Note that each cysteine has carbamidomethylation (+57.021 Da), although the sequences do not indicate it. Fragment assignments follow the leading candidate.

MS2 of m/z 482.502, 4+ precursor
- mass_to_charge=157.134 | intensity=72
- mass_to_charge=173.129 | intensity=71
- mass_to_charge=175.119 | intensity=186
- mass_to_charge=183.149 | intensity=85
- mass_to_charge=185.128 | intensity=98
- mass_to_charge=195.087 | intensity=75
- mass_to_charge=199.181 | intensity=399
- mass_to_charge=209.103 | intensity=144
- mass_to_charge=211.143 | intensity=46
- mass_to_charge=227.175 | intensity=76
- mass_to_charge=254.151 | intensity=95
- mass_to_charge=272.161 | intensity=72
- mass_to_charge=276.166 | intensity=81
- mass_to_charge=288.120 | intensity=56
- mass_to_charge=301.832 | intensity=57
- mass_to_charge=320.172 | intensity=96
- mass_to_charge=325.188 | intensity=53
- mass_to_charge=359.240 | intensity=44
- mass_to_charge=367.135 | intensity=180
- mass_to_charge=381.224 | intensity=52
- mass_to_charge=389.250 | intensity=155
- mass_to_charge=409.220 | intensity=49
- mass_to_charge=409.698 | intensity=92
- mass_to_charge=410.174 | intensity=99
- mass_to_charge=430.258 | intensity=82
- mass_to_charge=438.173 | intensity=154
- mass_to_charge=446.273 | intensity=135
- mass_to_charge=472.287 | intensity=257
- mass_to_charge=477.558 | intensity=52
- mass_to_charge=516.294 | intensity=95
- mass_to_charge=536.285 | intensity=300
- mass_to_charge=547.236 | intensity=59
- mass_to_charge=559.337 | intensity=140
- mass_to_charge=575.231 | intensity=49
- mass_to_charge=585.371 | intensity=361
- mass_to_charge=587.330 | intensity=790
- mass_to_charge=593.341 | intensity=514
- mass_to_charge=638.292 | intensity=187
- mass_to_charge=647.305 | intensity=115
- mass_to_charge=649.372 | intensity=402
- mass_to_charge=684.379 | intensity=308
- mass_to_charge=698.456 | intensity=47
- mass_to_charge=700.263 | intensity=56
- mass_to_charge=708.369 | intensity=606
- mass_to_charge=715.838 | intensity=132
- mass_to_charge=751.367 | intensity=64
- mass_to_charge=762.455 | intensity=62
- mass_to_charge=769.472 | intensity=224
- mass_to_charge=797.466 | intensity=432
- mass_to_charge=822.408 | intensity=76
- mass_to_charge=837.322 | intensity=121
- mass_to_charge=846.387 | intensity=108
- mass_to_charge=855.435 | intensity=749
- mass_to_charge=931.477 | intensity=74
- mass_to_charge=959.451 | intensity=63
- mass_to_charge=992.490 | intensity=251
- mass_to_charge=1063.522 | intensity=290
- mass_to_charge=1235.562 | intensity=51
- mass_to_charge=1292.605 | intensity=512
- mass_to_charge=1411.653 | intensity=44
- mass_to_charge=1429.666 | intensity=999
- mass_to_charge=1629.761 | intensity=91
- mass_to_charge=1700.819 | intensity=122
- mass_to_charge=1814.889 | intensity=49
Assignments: y13 at 1429.666, y7 at 855.435, y6 at 708.369, y5 at 593.341, y12 at 1292.605, a2 at 199.181, y9 at 1063.522, y8 at 992.490, y12-NH3 2+ at 638.292, y1 at 175.119, internal HGGD at 367.135, internal AH at 209.103, y4 at 446.273, y16 at 1700.819, internal LA at 185.128, internal LAS-H2O at 254.151, y15 at 1629.761, b2 at 227.175, internal HG at 195.087, internal LA-CO at 157.134, internal LAS at 272.161, y11 at 1235.562, internal ASIH at 409.220, y13-H2O at 1411.653, y3 at 359.240
Top hit: ILASIHGGDAHFDFSAIR
Probability: 0.99
PTMs: none
Chemical formula: C87H131N25O25
Share of listed intensity explained: 52%
Observed mass: 1925.979 Da
Residues whose order the peaks leave open: S4-I5, G8-D9, A16-I17
Probably mixed in: YRPVAPIIM[+15.9949]ITR, charge 3, m/z 482.61; its peaks: y2 at 276.166, b2 at 320.172, y3 at 389.250, b4 at 516.294, y4 at 536.285, b5 at 587.330, y5 at 649.372, b6 at 684.379, y6 at 762.455, b7 at 797.466

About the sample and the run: Organism(s): Sordaria macrospora. Digestion protease: trypsin.